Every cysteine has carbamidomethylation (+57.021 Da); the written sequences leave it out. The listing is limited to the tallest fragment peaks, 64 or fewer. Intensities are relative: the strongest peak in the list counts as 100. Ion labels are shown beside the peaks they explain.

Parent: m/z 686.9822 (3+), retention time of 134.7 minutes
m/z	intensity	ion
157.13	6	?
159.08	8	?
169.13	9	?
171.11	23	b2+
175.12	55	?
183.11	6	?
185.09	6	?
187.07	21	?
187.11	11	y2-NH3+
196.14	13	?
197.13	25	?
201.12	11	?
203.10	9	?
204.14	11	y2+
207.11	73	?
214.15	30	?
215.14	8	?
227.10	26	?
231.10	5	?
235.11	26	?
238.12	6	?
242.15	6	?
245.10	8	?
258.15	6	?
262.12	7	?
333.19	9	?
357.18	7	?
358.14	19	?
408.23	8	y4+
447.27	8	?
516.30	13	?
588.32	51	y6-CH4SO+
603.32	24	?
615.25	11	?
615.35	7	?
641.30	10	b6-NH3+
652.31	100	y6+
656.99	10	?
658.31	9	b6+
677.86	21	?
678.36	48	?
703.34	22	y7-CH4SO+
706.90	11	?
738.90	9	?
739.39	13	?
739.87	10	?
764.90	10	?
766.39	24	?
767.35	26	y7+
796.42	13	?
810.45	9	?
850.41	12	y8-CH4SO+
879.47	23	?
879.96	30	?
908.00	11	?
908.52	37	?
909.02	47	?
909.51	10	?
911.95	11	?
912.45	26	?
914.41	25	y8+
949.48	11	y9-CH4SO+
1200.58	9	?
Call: VAFNPEMAGEVFDPM[+15.9949]GFGK
Chance of being right: 0.90
Modified residues: oxidation on M15
Formula: C93H135N21O28S2
Calculated monoisotopic mass: 2057.9227 Da
Precursor mass error: +1.0 ppm
Backbone bonds with an ion: 7 of 18
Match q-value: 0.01
Source protein: Fucoxanthin chlorophyll a/c light-harvesting protein (Lhcr10, B8C2Y4)
Residues: 44-62
Measured neutral mass: 2057.925 Da

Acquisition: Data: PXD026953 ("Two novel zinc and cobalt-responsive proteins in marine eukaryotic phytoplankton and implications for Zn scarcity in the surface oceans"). The sample: organism: Thalassiosira pseudonana; strain: CCMP1335; material: whole cells; treatment: cobalt added (no zinc); time: log phase; medium: EDTA-buffered trace metal seawater medium. The proteins had been digested by trypsin. Tandem mass spectra were obtained on Q Exactive.